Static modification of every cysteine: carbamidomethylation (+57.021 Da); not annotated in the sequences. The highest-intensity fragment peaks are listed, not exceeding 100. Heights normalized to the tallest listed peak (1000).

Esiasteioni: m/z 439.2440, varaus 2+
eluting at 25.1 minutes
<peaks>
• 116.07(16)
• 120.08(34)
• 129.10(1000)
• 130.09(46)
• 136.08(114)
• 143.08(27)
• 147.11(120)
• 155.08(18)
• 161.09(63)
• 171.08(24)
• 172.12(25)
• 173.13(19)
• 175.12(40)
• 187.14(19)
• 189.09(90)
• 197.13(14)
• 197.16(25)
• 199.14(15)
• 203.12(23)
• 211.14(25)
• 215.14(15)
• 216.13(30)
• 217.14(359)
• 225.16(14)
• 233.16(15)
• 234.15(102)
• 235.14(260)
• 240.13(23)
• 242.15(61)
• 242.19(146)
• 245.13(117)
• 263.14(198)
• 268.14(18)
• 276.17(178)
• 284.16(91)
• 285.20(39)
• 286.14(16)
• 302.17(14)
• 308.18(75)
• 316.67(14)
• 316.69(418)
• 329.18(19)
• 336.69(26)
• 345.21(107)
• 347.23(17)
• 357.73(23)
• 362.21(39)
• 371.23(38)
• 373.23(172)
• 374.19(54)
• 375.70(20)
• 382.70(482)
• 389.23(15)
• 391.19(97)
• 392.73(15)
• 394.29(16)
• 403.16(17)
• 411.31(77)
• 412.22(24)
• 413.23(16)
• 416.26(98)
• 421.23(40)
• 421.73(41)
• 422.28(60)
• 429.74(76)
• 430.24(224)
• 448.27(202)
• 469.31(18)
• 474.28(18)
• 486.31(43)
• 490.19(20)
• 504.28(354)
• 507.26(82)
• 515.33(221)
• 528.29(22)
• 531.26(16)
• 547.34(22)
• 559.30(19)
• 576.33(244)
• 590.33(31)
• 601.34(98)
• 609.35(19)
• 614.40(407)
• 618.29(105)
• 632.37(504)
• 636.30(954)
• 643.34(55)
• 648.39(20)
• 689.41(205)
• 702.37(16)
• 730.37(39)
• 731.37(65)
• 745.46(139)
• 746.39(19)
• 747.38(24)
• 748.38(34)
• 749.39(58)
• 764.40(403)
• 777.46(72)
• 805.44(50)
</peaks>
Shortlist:
  IKECLSK: 99%
Mods: only the fixed ones
Theoretical neutral mass: 876.4739 Da
Intensity explained: 38%
Bond coverage: 6 of 6
Residues whose order the peaks leave open: none
Peak assignments: 147.11 -> y1, 234.15 -> y2, 347.23 -> y3, 507.26 -> y4, 636.30 -> y5, 764.40 -> y6, 382.70 -> y6++, 242.19 -> b2, 371.23 -> b3, 531.26 -> b4, 731.37 -> b6, 129.10 -> y1-H2O, 130.09 -> y1-NH3, 216.13 -> y2-H2O, 618.29 -> y5-H2O, 746.39 -> y6-H2O, 374.19 -> y6-NH3++, 225.16 -> b2-NH3, 430.24 -> p-H2O++, 403.16 -> internal-ECL, 490.19 -> internal-ECLS
Looks chimeric with: MLKLDTR/2 at m/z 438.75, with 175.12 -> y1, 245.13 -> b2, 276.17 -> y2, 391.19 -> y3, 486.31 -> b4, 504.28 -> y4, 601.34 -> b5, 632.37 -> y5, 745.46 -> y6

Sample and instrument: Tandem mass spectra were obtained by HCD. Material: synthetic peptides.